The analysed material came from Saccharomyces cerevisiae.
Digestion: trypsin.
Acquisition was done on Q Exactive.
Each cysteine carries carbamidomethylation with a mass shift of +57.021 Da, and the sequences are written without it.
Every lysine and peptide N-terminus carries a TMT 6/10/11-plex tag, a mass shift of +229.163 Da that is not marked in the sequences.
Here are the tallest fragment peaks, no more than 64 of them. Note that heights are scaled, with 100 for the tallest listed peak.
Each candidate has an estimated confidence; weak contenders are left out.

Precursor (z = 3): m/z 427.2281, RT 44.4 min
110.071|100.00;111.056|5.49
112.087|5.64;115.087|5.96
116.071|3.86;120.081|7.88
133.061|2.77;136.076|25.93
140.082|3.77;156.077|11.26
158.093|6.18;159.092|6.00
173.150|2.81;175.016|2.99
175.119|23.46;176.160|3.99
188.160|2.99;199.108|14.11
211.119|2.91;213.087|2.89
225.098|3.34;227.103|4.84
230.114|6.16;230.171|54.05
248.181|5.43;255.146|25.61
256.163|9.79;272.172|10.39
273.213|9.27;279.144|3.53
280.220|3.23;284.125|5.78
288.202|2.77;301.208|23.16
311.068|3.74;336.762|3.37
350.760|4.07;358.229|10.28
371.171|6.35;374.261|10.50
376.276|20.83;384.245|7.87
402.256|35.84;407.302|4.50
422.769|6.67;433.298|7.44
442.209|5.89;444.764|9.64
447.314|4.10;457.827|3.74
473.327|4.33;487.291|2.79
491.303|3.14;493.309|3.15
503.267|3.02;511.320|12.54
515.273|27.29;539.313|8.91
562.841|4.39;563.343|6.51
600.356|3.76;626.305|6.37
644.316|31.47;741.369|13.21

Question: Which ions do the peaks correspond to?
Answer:
110.07,immonium H
112.09,immonium R-NH3
158.09,y1-NH3
159.09,immonium W
175.12,y1
199.11,PE-CO internal
227.10,PE internal
230.17,whole tag
255.15,y2-NH3
272.17,y2
273.21,a1
284.13,PEG internal
301.21,b1
374.26,a2
384.25,b2-H2O
402.26,b2
511.32,a3
515.27,y4
539.31,b3
626.31,y5-H2O
644.32,y5
741.37,y6

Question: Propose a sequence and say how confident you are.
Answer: ATHPEGWPR
Probability: 99%

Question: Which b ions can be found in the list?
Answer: b1, b2 and b3.

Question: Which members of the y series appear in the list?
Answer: y1, y2, y4, y5 and y6.